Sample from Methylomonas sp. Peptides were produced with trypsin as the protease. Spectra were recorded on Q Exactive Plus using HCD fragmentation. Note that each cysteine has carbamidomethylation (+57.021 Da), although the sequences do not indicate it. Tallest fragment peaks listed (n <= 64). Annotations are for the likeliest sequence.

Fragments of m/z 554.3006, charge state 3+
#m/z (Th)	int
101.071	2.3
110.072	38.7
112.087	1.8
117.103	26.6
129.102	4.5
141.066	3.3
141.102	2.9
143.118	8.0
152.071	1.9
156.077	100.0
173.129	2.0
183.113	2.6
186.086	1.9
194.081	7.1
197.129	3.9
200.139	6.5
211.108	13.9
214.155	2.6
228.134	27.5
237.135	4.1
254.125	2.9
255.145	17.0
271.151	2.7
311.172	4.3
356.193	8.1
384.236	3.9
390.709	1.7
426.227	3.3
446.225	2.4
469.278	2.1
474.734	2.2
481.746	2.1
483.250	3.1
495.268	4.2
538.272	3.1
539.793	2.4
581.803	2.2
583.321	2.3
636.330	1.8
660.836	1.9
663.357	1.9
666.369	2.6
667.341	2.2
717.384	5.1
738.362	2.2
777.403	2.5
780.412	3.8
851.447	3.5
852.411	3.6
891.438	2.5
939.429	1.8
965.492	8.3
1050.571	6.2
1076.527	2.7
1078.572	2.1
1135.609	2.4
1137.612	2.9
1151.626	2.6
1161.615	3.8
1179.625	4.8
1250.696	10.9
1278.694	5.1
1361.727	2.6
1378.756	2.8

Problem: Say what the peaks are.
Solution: y1 +H (156.077) | y2 +V (255.145) | y3 +T (356.193) | y4 +I (469.278) | y5 +N (583.321) | y12(2+) (660.836) | y13(2+) +I (717.384) | b2 +VQ (228.134) | b10 (1078.572) | b10(2+) (539.793) | y2-H2O (237.135) | b2-NH3 (211.108) | b9-H2O(2+) (495.268) | a2 (200.139) | internal AN (186.086) | internal NR (271.151) | internal INR (384.236) | immonium Q (101.071) | immonium H (110.072) | immonium R-NH3 (112.087)

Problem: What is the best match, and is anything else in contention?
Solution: VQINRPANNANITVH
Estimated confidence: 0.99

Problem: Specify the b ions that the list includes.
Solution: b2 and b10.